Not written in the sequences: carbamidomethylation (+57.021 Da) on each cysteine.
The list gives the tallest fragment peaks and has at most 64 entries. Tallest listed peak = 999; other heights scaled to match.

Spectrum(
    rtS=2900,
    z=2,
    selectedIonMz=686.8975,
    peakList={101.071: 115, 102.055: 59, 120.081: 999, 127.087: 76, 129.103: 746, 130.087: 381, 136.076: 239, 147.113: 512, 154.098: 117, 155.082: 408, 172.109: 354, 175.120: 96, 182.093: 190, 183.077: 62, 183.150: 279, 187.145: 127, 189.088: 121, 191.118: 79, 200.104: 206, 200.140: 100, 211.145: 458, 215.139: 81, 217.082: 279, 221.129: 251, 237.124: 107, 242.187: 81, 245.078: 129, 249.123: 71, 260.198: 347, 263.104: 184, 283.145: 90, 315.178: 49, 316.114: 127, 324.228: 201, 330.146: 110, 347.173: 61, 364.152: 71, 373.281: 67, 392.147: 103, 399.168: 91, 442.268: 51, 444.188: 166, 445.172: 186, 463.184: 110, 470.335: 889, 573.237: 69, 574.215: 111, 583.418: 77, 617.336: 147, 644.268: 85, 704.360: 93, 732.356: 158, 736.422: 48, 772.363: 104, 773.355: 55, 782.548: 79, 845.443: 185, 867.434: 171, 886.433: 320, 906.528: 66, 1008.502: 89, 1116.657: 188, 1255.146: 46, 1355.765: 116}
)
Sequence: QAFDEAKIPLIK [99%]
Modifications: none
Calculated mass: 1371.7762 Da
Share of listed intensity explained: 71%
From protein: (R)-2-hydroxyglutaryl-CoA dehydratase subunit beta (hgdB, A0A0B7GRP3)
Peak annotations:
147.113	y1
260.198	y2
373.281	y3
470.335	y4
583.418	y5
782.548	y7
200.104	b2
347.173	b3
129.103	y1-H2O
130.087	y1-NH3
242.187	y2-H2O
182.093	b2-H2O
183.077	b2-NH3
330.146	b3-NH3
444.188	b4-H2O
445.172	b4-NH3
573.237	b5-H2O
574.215	b5-NH3
644.268	b6-H2O
772.363	b7-H2O
773.355	b7-NH3
886.433	b8-NH3
101.071	a1
172.109	a2
183.150	internal IP-CO
200.140	internal AK
211.145	internal IP
217.082	internal DE-CO
245.078	internal DE
263.104	internal FD
316.114	internal DEA
324.228	internal IPL
392.147	internal FDE
442.268	internal EAKI
463.184	internal AFDE
102.055	immonium E
120.081	immonium F

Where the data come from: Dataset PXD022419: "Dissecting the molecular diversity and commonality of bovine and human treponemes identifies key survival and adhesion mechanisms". Recorded for this sample: material: cell pellet. Protein cleavage by trypsin. Data acquired on Q Exactive.